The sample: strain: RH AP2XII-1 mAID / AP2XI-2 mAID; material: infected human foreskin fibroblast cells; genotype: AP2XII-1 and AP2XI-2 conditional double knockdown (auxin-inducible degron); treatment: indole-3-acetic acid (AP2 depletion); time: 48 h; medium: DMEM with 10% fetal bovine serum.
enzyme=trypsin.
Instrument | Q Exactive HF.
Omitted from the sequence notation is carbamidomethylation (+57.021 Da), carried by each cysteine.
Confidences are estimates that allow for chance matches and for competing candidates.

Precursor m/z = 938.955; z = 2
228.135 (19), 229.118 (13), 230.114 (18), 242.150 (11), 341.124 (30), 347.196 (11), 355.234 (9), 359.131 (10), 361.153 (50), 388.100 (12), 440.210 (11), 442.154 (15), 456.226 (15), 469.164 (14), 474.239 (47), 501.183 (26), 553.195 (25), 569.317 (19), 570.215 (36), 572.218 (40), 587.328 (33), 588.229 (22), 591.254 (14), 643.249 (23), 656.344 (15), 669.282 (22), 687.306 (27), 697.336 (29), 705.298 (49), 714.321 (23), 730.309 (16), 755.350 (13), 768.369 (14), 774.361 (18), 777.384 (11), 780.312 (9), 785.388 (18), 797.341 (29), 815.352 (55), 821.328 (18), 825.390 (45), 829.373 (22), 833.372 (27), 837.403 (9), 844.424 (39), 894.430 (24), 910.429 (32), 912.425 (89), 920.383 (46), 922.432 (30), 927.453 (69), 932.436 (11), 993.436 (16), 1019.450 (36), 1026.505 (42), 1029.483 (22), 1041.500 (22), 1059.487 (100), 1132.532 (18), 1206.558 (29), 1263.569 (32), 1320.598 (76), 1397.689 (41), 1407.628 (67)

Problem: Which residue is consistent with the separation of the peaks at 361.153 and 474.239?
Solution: Gap: 113.086 | Match: leucine or isoleucine (L/I) | Residue mass: 113.084

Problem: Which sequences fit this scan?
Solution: TMQLLQETVQGN[+0.9840]GETQV
Conf.: 95%

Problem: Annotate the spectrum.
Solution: y_2-H2O = 228.135, y_2-NH3 = 229.118, y_3 = 347.196, int QLL = 355.234, b_3 = 361.153, b_4-H2O = 456.226, b_4 = 474.239, b_5-H2O = 569.317, b_5 = 587.328, y_7-H2O = 687.306, y_7 = 705.298, y_8-H2O = 815.352, y_8 = 833.372, b_7 = 844.424, b_8-H2O = 927.453, y_9 = 932.436

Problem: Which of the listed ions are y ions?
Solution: y3, y7, y8 and y9.

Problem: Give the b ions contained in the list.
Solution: b3, b4, b5 and b7.